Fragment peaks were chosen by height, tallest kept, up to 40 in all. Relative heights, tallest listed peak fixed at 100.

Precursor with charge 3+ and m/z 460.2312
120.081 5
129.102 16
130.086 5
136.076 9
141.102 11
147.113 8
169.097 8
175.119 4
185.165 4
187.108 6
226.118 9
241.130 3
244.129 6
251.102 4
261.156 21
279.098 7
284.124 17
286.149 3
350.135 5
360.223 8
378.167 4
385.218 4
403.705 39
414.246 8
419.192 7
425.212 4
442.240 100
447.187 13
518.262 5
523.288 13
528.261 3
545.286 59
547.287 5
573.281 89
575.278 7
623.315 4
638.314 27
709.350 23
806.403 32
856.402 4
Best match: REVGMPADYVNK
Confidence in the match: 99%
Alternatives: none in contention
Mods: none
Elemental formula: C59H95N17O19S
Monoisotopic mass: 1377.6711 Da
Share of listed intensity explained: 90%
Backbone bonds with an ion: 10 of 11
Taxon: Homo sapiens
Precursor neutral mass: 1377.672 Da
Order taken from the database: R1-E2
Matched peaks: y1+ +K at 147.113, y2+ +N at 261.156, y3+ +V at 360.223, y4+ +Y at 523.288, y5+ +D at 638.314, y6+ +A at 709.350, y7+ +P at 806.403, y7++ at 403.705, b2+ +RE at 286.149, b3+ +V at 385.218, b4+ +G at 442.240, b5+ +M at 573.281, b8+ +PAD at 856.402, y1-H2O+ at 129.102, y1-NH3+ at 130.086, y2-NH3+ at 244.129, b4-NH3+ at 425.212, a4+ at 414.246, a5+ at 545.286, int. PA-CO at 141.102, int. PA at 169.097, int. DY-CO at 251.102, int. DY at 279.098, int. PAD at 284.124, int. ADY at 350.135, int. DYV at 378.167, int. PADY at 447.187, imm Y at 136.076

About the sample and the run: Organism(s): Homo sapiens. The experiment used HCD for fragmentation.